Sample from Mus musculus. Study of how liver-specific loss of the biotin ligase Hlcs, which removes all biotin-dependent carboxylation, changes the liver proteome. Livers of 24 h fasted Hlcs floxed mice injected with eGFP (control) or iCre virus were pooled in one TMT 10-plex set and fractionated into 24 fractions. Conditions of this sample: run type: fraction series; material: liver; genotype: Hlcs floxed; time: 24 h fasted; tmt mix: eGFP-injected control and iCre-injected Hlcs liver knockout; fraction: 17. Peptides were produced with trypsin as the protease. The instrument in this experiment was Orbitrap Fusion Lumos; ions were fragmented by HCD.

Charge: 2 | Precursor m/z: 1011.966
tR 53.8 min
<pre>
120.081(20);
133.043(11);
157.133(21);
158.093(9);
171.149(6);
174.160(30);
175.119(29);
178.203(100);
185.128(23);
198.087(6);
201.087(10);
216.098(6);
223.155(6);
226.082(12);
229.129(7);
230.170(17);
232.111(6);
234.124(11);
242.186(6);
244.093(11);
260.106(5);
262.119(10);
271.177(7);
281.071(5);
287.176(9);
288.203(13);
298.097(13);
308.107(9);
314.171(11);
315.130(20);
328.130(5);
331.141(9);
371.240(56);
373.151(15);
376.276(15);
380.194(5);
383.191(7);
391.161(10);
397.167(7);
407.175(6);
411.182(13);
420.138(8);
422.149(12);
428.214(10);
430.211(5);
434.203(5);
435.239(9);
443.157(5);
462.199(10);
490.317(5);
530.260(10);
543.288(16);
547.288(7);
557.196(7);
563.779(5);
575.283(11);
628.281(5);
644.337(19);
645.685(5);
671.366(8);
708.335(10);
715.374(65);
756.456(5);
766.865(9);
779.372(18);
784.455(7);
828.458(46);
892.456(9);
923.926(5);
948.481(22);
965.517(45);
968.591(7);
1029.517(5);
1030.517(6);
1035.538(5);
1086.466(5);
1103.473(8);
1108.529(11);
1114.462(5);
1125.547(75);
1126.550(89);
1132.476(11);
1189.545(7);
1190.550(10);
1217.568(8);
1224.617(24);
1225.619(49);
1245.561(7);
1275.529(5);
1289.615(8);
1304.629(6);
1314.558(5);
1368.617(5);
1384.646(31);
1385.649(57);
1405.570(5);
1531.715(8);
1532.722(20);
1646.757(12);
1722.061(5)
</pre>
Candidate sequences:
- LAENFC(cam)VC(cam)HLATGDM(ox)LR (98%)
Modifications: carbamidomethylation on C6, carbamidomethylation on C8 and oxidation on M15; Share of listed intensity explained: 48%; From protein: Adenylate kinase 2, mitochondrial (Ak2, Q9WTP6); Protein positions: 35-51; Neutral mass: 2021.917 Da
Peaks accounted for: y1+ 175.119, y2+ 288.203, y3+ 435.239, y6+ 708.335, y7+ 779.372, y8+ 892.456, y9+ 1029.517, y10+ 1189.545, b2+ 185.128, b3+ 314.171, b4+ 428.214, b5+ 575.283, y1-NH3+ 158.093, y2-NH3+ 271.177, y3-CH4SO+ 371.240, y5-CH4SO+ 543.288, y6-CH4SO+ 644.337, y7-CH4SO+ 715.374, y8-CH4SO+ 828.458, y9-CH4SO+ 965.517, y10-CH4SO+ 1125.547, y11-CH4SO+ 1224.617, y12-CH4SO+ 1384.646, y13-CH4SO+ 1531.715, a2+ 157.133, a5+ 547.288, imm. F 120.081, imm. C(cam) 133.043, y9+ iso1 1030.517, y10-CH4SO+ iso1 1126.550, y10+ iso1 1190.550